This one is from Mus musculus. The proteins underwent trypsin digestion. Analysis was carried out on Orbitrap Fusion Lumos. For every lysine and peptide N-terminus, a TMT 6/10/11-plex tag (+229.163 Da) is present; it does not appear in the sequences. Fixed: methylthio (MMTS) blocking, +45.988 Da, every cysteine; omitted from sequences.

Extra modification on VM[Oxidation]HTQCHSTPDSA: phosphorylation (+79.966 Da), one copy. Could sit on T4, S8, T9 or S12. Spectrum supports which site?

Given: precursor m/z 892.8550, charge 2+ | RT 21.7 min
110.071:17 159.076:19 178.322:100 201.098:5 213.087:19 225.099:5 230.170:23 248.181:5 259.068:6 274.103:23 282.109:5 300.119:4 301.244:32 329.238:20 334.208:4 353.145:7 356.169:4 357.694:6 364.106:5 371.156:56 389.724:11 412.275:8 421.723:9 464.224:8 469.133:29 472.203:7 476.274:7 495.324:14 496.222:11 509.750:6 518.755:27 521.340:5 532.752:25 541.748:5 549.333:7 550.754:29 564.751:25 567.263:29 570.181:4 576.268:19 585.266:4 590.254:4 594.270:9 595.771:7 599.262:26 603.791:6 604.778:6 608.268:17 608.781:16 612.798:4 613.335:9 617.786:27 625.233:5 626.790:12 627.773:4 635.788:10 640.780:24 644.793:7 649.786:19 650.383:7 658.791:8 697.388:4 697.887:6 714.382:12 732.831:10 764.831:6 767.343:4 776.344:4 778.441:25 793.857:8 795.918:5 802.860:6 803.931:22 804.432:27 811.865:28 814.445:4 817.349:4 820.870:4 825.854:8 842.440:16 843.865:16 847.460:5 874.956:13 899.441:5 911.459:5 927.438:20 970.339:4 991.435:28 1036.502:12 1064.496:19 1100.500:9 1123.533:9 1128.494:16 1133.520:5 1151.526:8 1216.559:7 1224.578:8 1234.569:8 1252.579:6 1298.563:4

So it is S12: VM[Oxidation]HTQCHSTPDS[Phospho]A. S12 accounts for y4 at 469.133, b9^2 at 658.791 and b11^2 at 764.831, which T9 cannot do. Checked against y4 at 469.133, b8^2 at 608.268 and b9^2 at 658.791: S12 fits, no fit for S8. Supporting ion data: y4 at 469.133, b7^2 at 564.751 and b6 at 991.435. Fit: S12, not T4.

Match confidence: 0.99
Fragment assignments:
y4-H3PO4 371.156
a1 301.244
y4 469.133
b6 991.435
b8-H2O^2 599.262
b7^2 564.751
b5-CH4SO 778.441
intact tag 230.170
y3-H3PO4 274.103
b6-CH4SO 927.438
b1 329.238
y2-H3PO4 159.076
b7-CH4SO 1064.496
b9-H2O^2 649.786
b8^2 608.268
imm. H 110.071
b7 1128.494
p-H3PO4^2 843.865
b5 842.440
b4 714.382
b6^2 496.222
b3 613.335
a7 1100.500
b8-CH4SO 1151.526
b9^2 658.791
b2-CH4SO 412.275
b3-CH4SO 549.333
y5-H3PO4 472.203
b4-CH4SO 650.383
b2 476.274
b9-CH4SO 1252.579
b11^2 764.831
b9-H2O 1298.563
a5 814.445
y5 570.181